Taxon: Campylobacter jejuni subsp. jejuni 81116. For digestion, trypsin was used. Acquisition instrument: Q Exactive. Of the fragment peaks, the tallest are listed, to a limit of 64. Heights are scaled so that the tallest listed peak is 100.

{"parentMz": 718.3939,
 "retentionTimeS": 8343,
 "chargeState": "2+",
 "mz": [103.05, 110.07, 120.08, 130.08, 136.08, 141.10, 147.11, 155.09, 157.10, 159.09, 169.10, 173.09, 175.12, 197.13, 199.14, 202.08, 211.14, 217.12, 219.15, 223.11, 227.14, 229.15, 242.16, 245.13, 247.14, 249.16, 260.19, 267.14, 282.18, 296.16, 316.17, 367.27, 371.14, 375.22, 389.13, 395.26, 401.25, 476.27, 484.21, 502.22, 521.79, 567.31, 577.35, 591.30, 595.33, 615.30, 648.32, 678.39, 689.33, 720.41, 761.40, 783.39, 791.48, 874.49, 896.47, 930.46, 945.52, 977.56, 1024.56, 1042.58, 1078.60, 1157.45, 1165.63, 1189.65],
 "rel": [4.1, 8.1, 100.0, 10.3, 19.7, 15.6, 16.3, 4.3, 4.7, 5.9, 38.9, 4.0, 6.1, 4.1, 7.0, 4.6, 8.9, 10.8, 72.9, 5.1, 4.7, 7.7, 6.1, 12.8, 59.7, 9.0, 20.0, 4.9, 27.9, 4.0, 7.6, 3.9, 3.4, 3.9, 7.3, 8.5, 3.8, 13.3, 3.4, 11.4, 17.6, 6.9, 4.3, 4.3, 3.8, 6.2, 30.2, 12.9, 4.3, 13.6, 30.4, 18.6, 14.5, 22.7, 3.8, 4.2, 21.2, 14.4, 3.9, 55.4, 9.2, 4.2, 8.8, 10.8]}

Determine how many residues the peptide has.
13 amino acid residues.

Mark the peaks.
ion	m/z
y2+	260.19
y4+	476.27
y5+	591.30
y6+	648.32
y7+	761.40
y8+	874.49
y9+	945.52
y10+	1042.58
y10++	521.79
y11+	1189.65
y11++	595.33
b2+	247.14
y10-H2O+	1024.56
a2+	219.15
internal PAL	282.18
internal FPA	316.17
internal GDTD	389.13
internal PALLGD	567.31
imm F	120.08

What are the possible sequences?
VFFPALLGDTDIK
Chance of being right: 0.99

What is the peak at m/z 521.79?
m/z 521.79 is assigned as y10++, that is, the last 10 residues (PALLGDTDIK), charge 2+.

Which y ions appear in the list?
y2, y4, y5, y6, y7, y8, y9, y10 and y11.

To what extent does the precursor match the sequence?
Expected m/z 718.3952; deviation -1.8 ppm.